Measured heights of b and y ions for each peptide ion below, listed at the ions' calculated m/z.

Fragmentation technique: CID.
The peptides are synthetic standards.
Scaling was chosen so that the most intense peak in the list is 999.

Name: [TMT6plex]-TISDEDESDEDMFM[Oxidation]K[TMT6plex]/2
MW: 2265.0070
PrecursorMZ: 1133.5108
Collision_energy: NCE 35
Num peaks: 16
376.2757 111 y1
444.3019 111 b2
646.3609 888 b4
775.4035 222 b5
801.4200 444 y4
890.4305 999 b6
916.4470 111 y5
1019.4730 333 b7
1045.4896 444 y6
1221.5320 666 b9
1247.5486 222 y8
1350.5746 222 b10
1376.5912 333 y9
1465.6016 888 b11
1620.6606 222 y11
1743.7104 111 b13

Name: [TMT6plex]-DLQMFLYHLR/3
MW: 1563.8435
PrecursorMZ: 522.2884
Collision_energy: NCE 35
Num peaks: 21
175.1190 71 y1
213.1346 71 y3++
288.2030 143 y2
294.6663 143 y4++
345.1971 36 b1
351.2083 107 y5++
425.2619 535 y3
458.2812 143 b2
490.2628 178 y7++
586.3398 642 b3
588.3253 999 y4
610.8340 36 y9++
639.3311 143 b8++
695.8732 36 b9++
701.4093 642 y5
717.3802 785 b4
848.4777 214 y6
864.4487 321 b5
977.5328 107 b6
979.5182 71 y7
1140.5961 36 b7

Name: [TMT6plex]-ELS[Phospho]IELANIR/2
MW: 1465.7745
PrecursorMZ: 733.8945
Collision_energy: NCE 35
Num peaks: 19
288.2030 60 y2
358.2085 30 y6++
359.2128 390 b1
402.2459 140 y3
414.7505 20 y7++
472.2969 320 b2
473.2831 350 y4
586.3671 579 y5
639.2952 999 b3
715.4097 480 y6
752.3793 30 b4
828.4938 320 y7
881.4219 210 b5
994.5059 470 b6
995.4921 200 y8
1065.5431 80 b7
1108.5762 190 y9
1179.5859 70 b8
1292.6700 120 b9

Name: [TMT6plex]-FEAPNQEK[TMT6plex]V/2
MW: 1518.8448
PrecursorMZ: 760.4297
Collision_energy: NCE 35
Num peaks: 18
377.2386 220 b1
472.2741 20 y6++
475.3441 300 y2
506.2812 849 b2
507.7927 140 y7++
572.3140 20 y8++
577.3184 639 b3
604.3867 120 y3
674.3711 40 b4
701.8902 799 b8++
732.4453 120 y4
788.4140 60 b5
846.4882 70 y5
916.4726 90 b6
943.5410 999 y6
1014.5781 589 y7
1045.5151 240 b7
1143.6207 260 y8